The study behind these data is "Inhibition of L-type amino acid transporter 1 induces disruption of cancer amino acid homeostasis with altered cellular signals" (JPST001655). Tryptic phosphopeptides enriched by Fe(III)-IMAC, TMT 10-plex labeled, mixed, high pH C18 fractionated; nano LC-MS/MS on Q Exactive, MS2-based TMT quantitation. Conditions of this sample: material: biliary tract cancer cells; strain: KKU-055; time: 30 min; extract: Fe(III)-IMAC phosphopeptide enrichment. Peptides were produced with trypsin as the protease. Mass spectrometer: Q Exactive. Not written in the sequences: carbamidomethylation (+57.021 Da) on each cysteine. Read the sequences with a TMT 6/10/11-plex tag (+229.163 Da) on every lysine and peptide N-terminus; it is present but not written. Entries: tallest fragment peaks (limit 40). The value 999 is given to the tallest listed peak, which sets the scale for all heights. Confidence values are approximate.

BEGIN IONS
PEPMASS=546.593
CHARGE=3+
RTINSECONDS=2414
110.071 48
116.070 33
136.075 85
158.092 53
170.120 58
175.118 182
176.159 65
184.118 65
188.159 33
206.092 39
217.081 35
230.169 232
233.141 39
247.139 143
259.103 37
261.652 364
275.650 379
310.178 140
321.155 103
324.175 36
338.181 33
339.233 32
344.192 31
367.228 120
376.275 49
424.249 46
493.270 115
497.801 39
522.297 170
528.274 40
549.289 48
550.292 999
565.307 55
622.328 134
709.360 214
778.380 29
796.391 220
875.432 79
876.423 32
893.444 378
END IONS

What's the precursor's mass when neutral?
In daltons, 1636.757, from (m/z − 1.00728) × 3.

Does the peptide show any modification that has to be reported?
Yes, the peptide carries phosphorylation on S3.

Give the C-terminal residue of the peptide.
Arginine (R)

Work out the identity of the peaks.
175.12 [y1], 338.18 [y2], 565.31 [y5], 622.33 [y6], 709.36 [y7], 796.39 [y8], 893.44 [y9], 367.23 [b1], 184.12 [b1²⁺], 424.25 [b2], 158.09 [y1-NH3], 321.16 [y2-NH3], 778.38 [y8-H2O], 875.43 [y9-H2O], 876.42 [y9-NH3], 493.27 [b3-H3PO4], 247.14 [b3-H3PO4²⁺], 550.29 [b4-H3PO4], 275.65 [b4-H3PO4²⁺], 324.18 [b5-H3PO4²⁺], 339.23 [a1], 259.10 [SGGG internal], 110.07 [immonium H], 136.08 [immonium Y], 230.17 [tag ion]

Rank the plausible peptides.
{"HGS[Phospho]GPPSSGGGLYR": "firm"}

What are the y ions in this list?
y1, y2, y5, y6, y7, y8 and y9.

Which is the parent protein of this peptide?
Chromobox protein homolog 8 (CBX8, Q9HC52), residues 309 to 322.

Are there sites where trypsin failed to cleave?
No site was missed.